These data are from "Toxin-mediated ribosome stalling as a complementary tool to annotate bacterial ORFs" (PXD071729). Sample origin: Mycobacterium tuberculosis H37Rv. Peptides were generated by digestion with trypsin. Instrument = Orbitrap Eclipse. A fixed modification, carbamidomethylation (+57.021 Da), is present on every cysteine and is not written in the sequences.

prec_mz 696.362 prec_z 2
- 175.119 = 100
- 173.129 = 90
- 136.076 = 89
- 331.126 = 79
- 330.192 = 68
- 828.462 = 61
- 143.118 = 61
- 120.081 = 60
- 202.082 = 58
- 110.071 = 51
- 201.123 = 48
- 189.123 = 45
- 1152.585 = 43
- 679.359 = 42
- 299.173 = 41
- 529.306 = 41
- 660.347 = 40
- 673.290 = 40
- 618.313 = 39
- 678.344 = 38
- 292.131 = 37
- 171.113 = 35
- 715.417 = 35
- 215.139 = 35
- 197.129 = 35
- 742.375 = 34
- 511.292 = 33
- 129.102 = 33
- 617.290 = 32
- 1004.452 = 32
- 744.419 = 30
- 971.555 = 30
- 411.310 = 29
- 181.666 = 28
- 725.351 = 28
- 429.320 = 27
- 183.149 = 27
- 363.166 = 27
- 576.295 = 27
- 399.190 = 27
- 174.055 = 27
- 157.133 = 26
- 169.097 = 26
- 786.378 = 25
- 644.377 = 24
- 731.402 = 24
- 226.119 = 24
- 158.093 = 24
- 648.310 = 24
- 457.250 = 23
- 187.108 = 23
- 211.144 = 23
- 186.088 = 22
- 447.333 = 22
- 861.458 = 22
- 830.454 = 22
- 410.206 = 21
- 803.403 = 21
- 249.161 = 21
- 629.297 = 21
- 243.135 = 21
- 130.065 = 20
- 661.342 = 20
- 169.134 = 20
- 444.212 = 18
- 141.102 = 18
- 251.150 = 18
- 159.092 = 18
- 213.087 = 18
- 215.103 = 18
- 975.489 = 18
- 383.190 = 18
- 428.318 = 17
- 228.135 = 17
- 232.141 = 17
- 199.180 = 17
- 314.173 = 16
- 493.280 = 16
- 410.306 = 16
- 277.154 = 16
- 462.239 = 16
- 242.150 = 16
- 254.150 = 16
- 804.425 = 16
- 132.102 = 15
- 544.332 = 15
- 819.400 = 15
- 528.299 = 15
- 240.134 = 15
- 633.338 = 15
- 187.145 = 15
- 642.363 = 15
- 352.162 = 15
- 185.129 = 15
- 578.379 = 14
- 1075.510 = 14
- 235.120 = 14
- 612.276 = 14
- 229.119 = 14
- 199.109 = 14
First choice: SNEIGQLYQAVGL, probable, 90%
Modified residues: none
Monoisotopic mass: 1390.7092 Da
Matched intensity: 15%
Cleavages seen: 7 of 12
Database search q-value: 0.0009
Source protein: Uncharacterized RNA pseudouridine synthase Rv1711 (Rv1711, P9WHQ1)
Location: 242-254
Species: Mycobacterium tuberculosis
Observed mass: 1390.709 Da
Peak labels: imm(Y) at 136.08, b3 at 331.13, b2 at 202.08, y2 at 189.12, y2-H2O at 171.11, b7 at 742.38, b7-NH3 at 725.35, b6 at 629.30, b4 at 444.21, y1 at 132.10